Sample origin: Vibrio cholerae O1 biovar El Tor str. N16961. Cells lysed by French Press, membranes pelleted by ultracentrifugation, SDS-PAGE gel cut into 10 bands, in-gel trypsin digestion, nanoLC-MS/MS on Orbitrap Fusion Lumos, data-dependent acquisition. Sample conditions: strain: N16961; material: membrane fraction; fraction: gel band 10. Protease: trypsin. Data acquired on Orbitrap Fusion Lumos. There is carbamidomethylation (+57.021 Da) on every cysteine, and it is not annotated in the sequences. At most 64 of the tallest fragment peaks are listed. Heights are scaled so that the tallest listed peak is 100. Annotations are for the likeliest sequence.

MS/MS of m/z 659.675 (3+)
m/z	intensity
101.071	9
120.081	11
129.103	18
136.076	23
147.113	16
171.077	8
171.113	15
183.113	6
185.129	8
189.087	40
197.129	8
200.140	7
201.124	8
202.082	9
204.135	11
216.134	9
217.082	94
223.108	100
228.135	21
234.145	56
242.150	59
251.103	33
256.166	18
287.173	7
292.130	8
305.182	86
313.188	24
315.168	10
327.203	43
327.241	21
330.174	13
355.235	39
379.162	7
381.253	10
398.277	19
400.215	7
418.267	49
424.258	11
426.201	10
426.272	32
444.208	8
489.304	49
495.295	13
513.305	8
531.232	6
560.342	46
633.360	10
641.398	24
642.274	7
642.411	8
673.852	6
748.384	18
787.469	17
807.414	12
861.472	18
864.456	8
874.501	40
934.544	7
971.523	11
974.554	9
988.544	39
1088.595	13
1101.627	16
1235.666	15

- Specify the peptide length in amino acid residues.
  17 residues long.

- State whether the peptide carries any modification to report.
  No reportable modification.

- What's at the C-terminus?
  Lysine (K).

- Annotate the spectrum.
  147.113 [y1 +K] | 204.135 [y2 +G] | 633.360 [y6] | 748.384 [y7 +D] | 861.472 [y8 +L] | 974.554 [y9 +L] | 1088.595 [y10 +N] | 1235.666 [y11 +F] | 807.414 [y14^2 +SYQ] | 251.103 [b2 +SY] | 129.103 [y1-H2O] | 673.852 [y12-NH3^2] | 223.108 [a2] | 379.162 [internal SYQ] | 101.071 [immonium Q] | 120.081 [immonium F] | 136.076 [immonium Y]

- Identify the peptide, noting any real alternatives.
  1. SYISYQFNLLDSDKVGK	fairly confident

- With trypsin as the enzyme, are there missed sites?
  Uncut after K14; total 1.

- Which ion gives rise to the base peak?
  Assignment for m/z 223.108: a2, i.e. the first 2 residues (SY), charge 1+, minus CO.

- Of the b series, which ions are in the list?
  b2.

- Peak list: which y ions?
  y1, y2, y6, y7, y8, y9, y10, y11 and y14.